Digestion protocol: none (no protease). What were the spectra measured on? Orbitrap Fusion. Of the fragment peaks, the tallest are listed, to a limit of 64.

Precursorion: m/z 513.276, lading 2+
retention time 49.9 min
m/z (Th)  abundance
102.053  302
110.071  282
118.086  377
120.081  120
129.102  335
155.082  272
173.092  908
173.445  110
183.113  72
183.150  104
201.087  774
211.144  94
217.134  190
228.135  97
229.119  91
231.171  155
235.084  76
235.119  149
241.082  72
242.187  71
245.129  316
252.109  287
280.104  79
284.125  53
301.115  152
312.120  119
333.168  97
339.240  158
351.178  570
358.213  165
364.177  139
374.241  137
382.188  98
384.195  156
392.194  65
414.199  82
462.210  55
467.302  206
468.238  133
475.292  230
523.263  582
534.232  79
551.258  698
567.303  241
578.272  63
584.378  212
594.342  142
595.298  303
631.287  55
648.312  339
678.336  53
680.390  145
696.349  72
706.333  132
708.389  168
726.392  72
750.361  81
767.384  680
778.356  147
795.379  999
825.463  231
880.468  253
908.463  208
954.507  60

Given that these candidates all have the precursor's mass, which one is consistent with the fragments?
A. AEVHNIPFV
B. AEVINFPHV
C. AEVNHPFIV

Answer: C
The b and y ion matches total 8 for A, 6 for B and 12 for C.

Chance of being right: 99%
Ions assigned: 118.09 [y1], 231.17 [y2], 475.29 [y4], 726.39 [y6], 825.46 [y7], 954.51 [y8], 201.09 [b2], 414.20 [b4], 551.26 [b5], 648.31 [b6], 795.38 [b7], 908.46 [b8], 534.23 [b5-NH3], 631.29 [b6-NH3], 778.36 [b7-NH3], 173.09 [a2], 523.26 [a5], 767.38 [a7], 880.47 [a8], 217.13 [int(PF-CO)], 229.12 [int(EV)], 235.12 [int(HP)], 245.13 [int(PF)], 252.11 [int(NH)], 351.18 [int(VNH)], 358.21 [int(PFI)], 382.19 [int(HPF)], 110.07 [imm(H)], 120.08 [imm(F)]